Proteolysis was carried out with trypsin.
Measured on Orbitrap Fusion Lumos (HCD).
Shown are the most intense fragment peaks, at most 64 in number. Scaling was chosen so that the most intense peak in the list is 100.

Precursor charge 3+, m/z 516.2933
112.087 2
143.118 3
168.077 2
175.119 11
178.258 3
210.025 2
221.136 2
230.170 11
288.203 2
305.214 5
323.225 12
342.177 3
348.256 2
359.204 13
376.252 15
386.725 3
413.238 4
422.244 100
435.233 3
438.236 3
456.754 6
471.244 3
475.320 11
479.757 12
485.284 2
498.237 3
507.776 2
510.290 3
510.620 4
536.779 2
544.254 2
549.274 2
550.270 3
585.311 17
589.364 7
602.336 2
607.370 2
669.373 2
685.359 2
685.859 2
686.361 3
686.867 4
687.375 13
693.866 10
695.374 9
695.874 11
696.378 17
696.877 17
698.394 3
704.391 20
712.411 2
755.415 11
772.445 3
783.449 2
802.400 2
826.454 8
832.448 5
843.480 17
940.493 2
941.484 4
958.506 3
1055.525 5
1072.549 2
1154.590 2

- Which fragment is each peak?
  [(175.119, "y1+ +R"), (359.204, "y3+ +PS"), (602.336, "y5+ +SR"), (772.445, "y7+ +GI"), (386.725, "y7++"), (843.480, "y8+ +A"), (422.244, "y8++"), (958.506, "y9+ +N[+0.9840]"), (479.757, "y9++"), (1072.549, "y10+ +N"), (536.779, "y10++"), (376.252, "b1+ +[+304.2071]-A"), (475.320, "b2+ +V"), (589.364, "b3+ +N"), (704.391, "b4+ +N[+0.9840]"), (832.448, "b6+ +AG"), (342.177, "y3-NH3+"), (585.311, "y5-NH3+"), (698.394, "y6-NH3+"), (755.415, "y7-NH3+"), (826.454, "y8-NH3+"), (413.238, "y8-H2O++"), (940.493, "y9-H2O+"), (941.484, "y9-NH3+"), (471.244, "y9-NH3++"), (1055.525, "y10-NH3+"), (1154.590, "y11-NH3+"), (348.256, "a1+"), (510.290, "prec-H2O+++"), (510.620, "prec-NH3+++"), (112.087, "immonium R-NH3"), (305.214, "intact tag")]

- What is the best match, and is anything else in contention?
  [+304.2071]-AVNN[+0.9840]AGISRPSR - 99%

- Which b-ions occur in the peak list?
  b1, b2, b3, b4 and b6.

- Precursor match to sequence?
  That is an error of +2.1 ppm, since the calculated m/z is 516.2922.